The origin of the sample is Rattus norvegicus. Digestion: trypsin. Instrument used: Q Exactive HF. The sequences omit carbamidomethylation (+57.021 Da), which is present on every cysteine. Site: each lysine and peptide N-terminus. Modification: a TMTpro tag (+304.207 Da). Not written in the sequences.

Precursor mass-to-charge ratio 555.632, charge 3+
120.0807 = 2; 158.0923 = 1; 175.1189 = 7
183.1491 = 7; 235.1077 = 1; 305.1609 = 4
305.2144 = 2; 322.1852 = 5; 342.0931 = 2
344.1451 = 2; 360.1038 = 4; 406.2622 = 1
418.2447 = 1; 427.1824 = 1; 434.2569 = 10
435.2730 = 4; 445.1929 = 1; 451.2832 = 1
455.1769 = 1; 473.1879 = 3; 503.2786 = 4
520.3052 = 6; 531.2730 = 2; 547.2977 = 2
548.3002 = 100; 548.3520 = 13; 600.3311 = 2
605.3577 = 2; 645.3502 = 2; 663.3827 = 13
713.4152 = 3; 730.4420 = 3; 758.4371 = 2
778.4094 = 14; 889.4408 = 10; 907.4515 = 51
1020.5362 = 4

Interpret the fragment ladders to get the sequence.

With m/z 555.632 and charge 3+, the precursor has a neutral mass of 1663.874 Da.

Reading the y ions from the C-terminus, with water plus a proton (19.018) as the start:
y1 175.1189: +156.1011 = R
y2 322.1852: +147.0663 = F
y3 435.2730: +113.0878 = L/I
y4 548.3520: +113.0790 = L/I
y5 663.3827: +115.0307 = D
y6 778.4094: +115.0267 = D
y7 907.4515: +129.0421 = E
y8 1020.5362: +113.0847 = L/I
MH+ exceeds the last y ion by 644.35, corresponding to a gap of unknown composition

b ions read from the N-terminal end; the starting point is a proton (1.007):
b1 434.2569: +433.2496 = E with the terminal +304.21
b2 548.3002: +114.0433 = N
b3 645.3502: +97.0500 = P
b4 758.4371: +113.0869 = L/I

Spectrum assigned to ENPIEDDLIFR (calc. 1663.874 Da). Telling L from I takes more than these masses.

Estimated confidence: very high
Fragment matches:
120.0807 immonium F
158.0923 y1-NH3
175.1189 y1
305.1609 y2-NH3
305.2144 whole tag
322.1852 y2
342.0931 internal EDD-H2O
344.1451 internal DDL
360.1038 internal EDD
406.2622 a1
418.2447 y3-NH3
434.2569 b1
435.2730 y3
473.1879 internal IEDD
520.3052 a2
531.2730 b2-NH3
548.3002 b2
548.3520 y4
645.3502 b3
663.3827 y5
730.4420 a4
758.4371 b4
778.4094 y6
889.4408 y7-H2O
907.4515 y7
1020.5362 y8